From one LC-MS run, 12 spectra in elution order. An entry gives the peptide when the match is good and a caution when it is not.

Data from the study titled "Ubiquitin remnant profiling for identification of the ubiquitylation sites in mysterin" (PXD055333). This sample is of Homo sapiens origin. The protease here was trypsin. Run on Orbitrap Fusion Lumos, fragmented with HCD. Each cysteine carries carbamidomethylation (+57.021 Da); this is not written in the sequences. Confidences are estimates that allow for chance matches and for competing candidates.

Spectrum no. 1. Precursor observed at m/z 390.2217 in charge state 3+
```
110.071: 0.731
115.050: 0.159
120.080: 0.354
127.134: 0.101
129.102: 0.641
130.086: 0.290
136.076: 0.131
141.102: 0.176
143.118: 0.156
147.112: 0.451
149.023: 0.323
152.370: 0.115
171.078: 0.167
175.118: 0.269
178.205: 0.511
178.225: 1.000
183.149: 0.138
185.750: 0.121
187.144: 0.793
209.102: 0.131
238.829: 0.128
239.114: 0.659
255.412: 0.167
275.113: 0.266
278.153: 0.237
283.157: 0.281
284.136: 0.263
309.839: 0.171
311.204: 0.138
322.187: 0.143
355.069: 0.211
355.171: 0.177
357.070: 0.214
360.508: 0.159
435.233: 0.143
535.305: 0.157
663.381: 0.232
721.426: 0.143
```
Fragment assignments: nothing assigned
Possible identities: no confident match

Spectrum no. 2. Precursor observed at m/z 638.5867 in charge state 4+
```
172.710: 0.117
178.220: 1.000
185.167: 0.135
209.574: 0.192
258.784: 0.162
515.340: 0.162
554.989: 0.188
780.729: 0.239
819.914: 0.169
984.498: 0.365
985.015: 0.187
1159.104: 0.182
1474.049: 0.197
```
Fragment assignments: {"819.914": "y_13 2+", "984.498": "b_17 2+"}
Possible identities:
  QVVEKVETERAQLEDGRFVYR | 0.60

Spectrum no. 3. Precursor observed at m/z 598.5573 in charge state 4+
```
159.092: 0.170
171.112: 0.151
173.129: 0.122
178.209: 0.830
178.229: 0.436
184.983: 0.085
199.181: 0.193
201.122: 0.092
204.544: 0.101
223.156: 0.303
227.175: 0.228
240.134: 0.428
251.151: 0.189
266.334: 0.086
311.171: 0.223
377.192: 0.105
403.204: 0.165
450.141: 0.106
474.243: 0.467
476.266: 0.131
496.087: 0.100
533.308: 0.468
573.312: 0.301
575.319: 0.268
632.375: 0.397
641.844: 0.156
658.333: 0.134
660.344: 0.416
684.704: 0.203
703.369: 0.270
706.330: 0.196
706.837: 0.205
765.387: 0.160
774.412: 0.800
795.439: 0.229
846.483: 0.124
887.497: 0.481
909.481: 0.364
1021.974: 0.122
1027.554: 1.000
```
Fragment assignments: nothing assigned
Possible identities: no reliable match

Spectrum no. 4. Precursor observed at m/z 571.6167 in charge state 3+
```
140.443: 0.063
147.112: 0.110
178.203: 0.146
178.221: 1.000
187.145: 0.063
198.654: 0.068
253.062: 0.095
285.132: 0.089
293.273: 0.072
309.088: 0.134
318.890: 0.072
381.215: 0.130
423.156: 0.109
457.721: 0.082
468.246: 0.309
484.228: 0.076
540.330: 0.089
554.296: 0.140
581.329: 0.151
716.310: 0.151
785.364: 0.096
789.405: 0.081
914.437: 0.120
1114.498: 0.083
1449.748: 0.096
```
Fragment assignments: nothing assigned
Possible identities: not identified

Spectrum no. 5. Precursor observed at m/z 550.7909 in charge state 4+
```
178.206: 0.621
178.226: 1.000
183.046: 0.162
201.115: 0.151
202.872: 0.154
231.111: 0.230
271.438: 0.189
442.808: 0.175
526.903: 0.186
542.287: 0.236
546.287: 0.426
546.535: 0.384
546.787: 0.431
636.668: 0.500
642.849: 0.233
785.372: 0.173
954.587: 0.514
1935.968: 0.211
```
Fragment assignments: nothing assigned
Possible identities: none found

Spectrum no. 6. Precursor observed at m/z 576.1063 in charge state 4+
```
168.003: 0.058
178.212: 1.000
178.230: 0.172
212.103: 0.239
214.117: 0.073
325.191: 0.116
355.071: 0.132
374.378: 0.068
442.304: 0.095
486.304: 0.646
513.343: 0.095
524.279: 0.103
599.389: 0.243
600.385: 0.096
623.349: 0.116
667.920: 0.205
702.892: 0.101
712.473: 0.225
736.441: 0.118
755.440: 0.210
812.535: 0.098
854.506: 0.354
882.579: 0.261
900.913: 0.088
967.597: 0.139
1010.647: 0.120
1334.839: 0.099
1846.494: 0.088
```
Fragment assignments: nothing assigned
Possible identities: unknown

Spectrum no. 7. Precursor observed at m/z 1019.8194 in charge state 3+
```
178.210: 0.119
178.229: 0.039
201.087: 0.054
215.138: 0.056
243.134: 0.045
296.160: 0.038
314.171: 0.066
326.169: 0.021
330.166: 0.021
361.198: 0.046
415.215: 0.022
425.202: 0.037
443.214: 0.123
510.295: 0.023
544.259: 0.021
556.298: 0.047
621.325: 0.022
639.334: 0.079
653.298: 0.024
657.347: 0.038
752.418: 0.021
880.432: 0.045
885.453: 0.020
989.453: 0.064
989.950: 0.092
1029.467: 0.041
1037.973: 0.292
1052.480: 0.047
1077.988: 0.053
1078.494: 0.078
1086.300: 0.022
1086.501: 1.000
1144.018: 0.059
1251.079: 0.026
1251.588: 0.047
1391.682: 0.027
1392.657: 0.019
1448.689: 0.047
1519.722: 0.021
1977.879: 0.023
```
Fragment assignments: {"361.198": "y_2 +WR", "243.134": "b_2 +EL", "314.171": "b_3 +A", "443.214": "b_4 +E", "1052.480": "b_10", "296.160": "b_3-H2O", "425.202": "b_4-H2O", "215.138": "a_2"}
Possible identities:
  ELAEAMAAQHTAESECEQLVKEVAAWR | 0.60

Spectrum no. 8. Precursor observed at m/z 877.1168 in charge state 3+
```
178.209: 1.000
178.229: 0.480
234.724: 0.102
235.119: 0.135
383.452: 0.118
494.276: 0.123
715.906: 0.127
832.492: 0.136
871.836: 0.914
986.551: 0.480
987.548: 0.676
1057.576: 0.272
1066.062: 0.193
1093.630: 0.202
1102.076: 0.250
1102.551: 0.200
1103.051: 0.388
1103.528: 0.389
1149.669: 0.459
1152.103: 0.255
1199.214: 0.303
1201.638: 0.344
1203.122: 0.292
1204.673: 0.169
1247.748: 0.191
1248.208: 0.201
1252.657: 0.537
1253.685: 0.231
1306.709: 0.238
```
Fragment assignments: nothing assigned
Possible identities: unassigned

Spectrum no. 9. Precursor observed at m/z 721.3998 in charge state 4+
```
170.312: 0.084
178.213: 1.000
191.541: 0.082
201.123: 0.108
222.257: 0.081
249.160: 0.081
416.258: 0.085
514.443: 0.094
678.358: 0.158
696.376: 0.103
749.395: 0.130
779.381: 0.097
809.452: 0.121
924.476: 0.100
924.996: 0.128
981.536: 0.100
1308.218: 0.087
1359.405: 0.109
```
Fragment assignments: nothing assigned
Possible identities: unknown

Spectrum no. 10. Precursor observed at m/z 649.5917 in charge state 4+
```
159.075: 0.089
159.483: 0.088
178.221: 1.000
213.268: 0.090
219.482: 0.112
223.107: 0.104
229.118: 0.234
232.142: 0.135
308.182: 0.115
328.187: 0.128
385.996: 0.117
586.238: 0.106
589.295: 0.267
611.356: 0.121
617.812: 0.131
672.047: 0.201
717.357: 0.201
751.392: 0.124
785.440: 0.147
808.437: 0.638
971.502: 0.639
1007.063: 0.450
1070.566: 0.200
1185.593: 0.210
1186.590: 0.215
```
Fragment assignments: nothing assigned
Possible identities: no reliable match

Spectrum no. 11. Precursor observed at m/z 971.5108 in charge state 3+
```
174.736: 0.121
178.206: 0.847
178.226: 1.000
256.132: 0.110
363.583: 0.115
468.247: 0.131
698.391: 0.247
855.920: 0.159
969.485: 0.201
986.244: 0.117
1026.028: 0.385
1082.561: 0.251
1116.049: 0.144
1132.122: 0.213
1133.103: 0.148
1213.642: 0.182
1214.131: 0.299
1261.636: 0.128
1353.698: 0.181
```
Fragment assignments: nothing assigned
Possible identities: no confident match

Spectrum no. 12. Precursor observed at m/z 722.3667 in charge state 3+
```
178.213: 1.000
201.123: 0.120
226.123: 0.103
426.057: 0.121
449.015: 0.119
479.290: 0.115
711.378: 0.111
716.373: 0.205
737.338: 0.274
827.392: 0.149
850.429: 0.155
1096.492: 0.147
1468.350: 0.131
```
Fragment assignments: {"737.338": "y_5", "850.429": "y_6 +L", "226.123": "b_2 +QP", "711.378": "b_6-H2O", "827.392": "b_7-NH3", "716.373": "parent-H2O 3+"}
Possible identities:
  QPDLFKDIINMLFYHDR | 0.60